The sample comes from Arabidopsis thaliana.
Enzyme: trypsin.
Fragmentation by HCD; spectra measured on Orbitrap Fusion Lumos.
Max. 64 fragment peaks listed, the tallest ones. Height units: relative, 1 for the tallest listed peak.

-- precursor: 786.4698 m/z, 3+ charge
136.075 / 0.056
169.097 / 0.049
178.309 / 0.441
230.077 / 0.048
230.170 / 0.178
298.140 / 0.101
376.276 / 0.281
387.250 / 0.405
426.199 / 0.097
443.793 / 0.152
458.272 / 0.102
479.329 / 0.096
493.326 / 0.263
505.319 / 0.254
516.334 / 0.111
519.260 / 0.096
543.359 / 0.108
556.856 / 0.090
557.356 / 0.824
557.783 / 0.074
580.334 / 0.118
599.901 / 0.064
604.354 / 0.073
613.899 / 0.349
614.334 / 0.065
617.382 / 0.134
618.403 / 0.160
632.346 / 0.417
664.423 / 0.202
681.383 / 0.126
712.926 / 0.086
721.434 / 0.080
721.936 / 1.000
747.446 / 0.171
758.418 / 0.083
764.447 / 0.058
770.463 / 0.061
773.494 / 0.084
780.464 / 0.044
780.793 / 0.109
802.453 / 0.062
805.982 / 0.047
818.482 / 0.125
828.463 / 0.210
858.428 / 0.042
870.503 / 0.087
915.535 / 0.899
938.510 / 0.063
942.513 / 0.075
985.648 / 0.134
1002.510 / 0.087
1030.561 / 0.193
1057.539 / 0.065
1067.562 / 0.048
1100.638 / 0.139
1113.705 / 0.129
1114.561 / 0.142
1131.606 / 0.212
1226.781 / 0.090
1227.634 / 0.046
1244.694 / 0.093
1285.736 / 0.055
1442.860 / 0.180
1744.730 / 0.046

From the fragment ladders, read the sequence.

The 3+ precursor ion, m/z 786.4698, has neutral mass 2356.388 Da.

From a start of water plus a proton (19.018), the y ions read from the C-terminal end:
y1 376.276: +357.258 = K(+229.16)
y2 505.319: +129.043 = E
y3 618.403: +113.084 = L/I
y4 747.446: +129.043 = E
y5 818.482: +71.036 = A
y6 915.535: +97.053 = P
y7 1030.561: +115.026 = D
y8 1131.606: +101.045 = T
y9 1244.694: +113.088 = L/I
Gap between the last y ion and the whole peptide (MH+): 1112.70 = a gap that this step does not resolve

The b ions, taken from the N-terminus, build up from a proton (1.007):
b(n) 773.494: +772.487 = possibly K(+229.16) + W, after taking off the terminal +229.16 (order not shown)
b(n) 985.648: +212.154 = possibly L/I + V (order not shown)
b(n) 1113.705: +128.057 = Q
b(n) 1226.781: +113.076 = L/I
b(n) 1442.860: +216.079 = possibly D + T, or E + S (order not shown)

Together the steps give [772.487 Da][212.154 Da]QLTDPAELEK(+229.16), with each open stretch written as its mass. L stands for leucine or isoleucine, which have the same mass.

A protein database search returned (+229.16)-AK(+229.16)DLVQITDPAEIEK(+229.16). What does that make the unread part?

(+229.16)-AK(+229.16)D weighs 772.485, for the gap of 772.487.
LV weighs 212.152, for the gap of 212.154.
The peptide's calculated mass is 2356.382 Da.

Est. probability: 0.99
Peak labels: 376.276: y1 | 505.319: y2 | 618.403: y3 | 747.446: y4 | 818.482: y5 | 915.535: y6 | 458.272: y6++ | 1030.561: y7 | 1131.606: y8 | 1244.694: y9 | 773.494: b3 | 387.250: b3++ | 443.793: b4++ | 985.648: b5 | 493.326: b5++ | 1113.705: b6 | 557.356: b6++ | 1226.781: b7 | 613.899: b7++ | 664.423: b8++ | 1442.860: b9 | 721.936: b9++ | 770.463: b10++ | 805.982: b11++ | 870.503: b12++ | 614.334: y9-NH3++ | 712.926: b9-H2O++ | 780.464: precursor-H2O+++ | 780.793: precursor-NH3+++ | 169.097: internal PA | 298.140: internal PAE | 230.170: tag ion
Likely co-fragmented peptide: (+229.16)-SDSLPVNDGLESSFTGM(+15.99)K(+229.16) (3+), giving 519.260: b3 | 580.334: y3 | 632.346: b4 | 681.383: y4 | 828.463: b6 | 942.513: b7 | 1002.510: y7 | 1057.539: b8 | 1114.561: b9